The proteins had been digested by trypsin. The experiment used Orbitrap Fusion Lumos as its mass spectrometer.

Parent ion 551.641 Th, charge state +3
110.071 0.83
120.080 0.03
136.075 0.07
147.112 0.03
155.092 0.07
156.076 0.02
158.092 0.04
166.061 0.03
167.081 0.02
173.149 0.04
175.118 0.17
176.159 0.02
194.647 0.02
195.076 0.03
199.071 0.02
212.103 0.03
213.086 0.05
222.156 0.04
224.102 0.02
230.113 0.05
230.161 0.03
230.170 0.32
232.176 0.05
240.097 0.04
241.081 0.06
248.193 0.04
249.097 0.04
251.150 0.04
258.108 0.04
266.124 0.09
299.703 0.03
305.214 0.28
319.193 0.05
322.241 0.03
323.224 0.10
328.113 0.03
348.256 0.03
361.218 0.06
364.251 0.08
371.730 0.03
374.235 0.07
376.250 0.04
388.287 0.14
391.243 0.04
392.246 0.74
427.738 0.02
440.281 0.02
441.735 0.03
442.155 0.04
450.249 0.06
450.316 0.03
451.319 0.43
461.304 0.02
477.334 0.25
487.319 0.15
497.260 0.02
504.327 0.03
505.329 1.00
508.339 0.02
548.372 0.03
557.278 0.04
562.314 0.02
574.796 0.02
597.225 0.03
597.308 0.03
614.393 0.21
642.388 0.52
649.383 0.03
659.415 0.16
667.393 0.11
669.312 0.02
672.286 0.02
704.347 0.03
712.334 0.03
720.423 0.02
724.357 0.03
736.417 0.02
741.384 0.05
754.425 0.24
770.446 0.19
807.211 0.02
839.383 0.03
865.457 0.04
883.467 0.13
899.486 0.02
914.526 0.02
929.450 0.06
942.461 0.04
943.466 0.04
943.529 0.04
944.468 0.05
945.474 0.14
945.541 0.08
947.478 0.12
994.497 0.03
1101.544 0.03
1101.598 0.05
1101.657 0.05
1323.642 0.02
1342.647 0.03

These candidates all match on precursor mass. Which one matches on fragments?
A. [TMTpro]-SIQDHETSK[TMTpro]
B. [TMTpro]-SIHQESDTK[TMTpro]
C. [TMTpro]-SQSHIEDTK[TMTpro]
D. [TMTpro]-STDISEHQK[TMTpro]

The answer is B.

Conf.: 0.99
Explained peaks: 110.071 = imm H | 230.113 = QE-CO internal | 240.097 = QE-H2O internal | 251.150 = IH internal | 258.108 = QE internal | 266.124 = HQ internal | 305.214 = intact tag | 364.251 = a1 | 392.246 = b1 | 441.735 = b5-NH3++ | 450.249 = b5++ | 451.319 = y1 | 477.334 = a2 | 487.319 = b2-H2O | 497.260 = y6-H2O++ | 505.329 = b2 | 574.796 = y7++ | 614.393 = a3 | 642.388 = b3 | 649.383 = y3-H2O | 667.393 = y3 | 736.417 = y4-H2O | 754.425 = y4 | 770.446 = b4 | 865.457 = y5-H2O | 883.467 = y5 | 899.486 = b5 | 994.497 = y6-NH3 | 1101.544 = b7